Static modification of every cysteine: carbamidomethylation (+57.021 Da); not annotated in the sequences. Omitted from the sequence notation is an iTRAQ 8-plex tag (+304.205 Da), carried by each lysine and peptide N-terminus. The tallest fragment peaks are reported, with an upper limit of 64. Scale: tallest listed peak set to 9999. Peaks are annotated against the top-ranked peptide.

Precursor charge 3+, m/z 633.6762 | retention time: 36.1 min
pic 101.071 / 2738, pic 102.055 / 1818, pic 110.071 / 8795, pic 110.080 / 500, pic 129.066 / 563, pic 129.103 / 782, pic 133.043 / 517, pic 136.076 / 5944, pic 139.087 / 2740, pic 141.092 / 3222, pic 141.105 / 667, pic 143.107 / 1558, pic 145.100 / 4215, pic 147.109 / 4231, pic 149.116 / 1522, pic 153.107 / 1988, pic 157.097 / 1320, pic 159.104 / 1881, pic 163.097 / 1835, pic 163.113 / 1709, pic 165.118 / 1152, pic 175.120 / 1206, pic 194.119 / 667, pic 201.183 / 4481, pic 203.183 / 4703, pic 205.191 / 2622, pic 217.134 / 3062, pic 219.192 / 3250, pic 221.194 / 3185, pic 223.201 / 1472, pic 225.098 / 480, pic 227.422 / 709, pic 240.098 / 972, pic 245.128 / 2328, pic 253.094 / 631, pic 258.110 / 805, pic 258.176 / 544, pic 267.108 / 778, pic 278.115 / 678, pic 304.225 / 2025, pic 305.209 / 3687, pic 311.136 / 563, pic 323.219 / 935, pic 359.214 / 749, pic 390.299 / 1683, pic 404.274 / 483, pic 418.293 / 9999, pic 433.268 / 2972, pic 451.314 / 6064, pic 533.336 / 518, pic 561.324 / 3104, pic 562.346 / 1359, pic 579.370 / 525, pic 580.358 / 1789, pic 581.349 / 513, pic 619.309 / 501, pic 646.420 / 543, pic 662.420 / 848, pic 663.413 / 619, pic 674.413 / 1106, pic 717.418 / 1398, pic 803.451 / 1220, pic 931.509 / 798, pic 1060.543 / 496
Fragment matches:
m/z 451.314: y1 +K
m/z 580.358: y2 +E
m/z 717.418: y3 +H
m/z 359.214: y3++
m/z 619.309: y7++
m/z 418.293: b1 +L
m/z 662.420: b3 +PF
m/z 562.346: y2-H2O
m/z 390.299: a1
m/z 101.071: imm Q
m/z 102.055: imm E
m/z 110.071: imm H
m/z 136.076: imm Y
Sequence: LPFYNQDHEK
Reliability: very strong
Close rivals: -
Modifications: only the fixed ones
Formula: C73[13C]14H131N21[15N]2O24
Cleavages seen: 5 of 9
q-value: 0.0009
Order not shown by the fragments: P2-F3, Y4-D7

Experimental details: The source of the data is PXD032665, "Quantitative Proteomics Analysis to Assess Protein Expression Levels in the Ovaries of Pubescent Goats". Biological source: Capra hircus. Conditions of this sample: strain: Anhui white goat; material: ovary; itraq mix: prepubertal and pubertal ovaries. Cleaved with trypsin. Instrument used: Q Exactive HF.